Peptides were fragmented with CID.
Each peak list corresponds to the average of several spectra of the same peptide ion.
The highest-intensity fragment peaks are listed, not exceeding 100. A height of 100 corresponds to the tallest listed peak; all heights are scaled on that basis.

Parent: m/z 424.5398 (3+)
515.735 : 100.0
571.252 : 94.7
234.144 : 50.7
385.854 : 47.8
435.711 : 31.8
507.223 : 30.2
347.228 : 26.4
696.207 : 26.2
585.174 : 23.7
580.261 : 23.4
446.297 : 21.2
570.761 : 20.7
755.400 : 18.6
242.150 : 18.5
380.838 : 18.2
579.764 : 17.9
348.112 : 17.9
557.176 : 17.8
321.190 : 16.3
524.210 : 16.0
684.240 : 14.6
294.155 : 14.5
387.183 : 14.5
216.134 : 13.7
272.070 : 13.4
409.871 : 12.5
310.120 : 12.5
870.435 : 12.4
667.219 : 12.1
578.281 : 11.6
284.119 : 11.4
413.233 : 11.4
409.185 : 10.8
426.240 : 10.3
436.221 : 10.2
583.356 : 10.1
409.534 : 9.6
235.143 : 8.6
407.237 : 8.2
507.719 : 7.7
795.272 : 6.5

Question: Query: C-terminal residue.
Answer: Lysine, written K.

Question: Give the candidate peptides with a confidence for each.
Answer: LQC[Carbamidomethyl]DDGHVISK (very strong)

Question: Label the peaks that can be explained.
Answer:
y2 234.144
y3 347.228
y4 446.297
y5 583.356
y7 755.400
y8 870.435
y9++ 515.735
y10++ 579.764
b2 242.150
y2-H2O 216.134
y9-NH3++ 507.223
y10-H2O++ 570.761
y10-NH3++ 571.252
int GHV 294.155
int DGH 310.120
int GHVI 407.237
int DGHV 409.185
y2 13C 235.143
y9-NH3++ 13C 507.719
y10++ 13C 580.261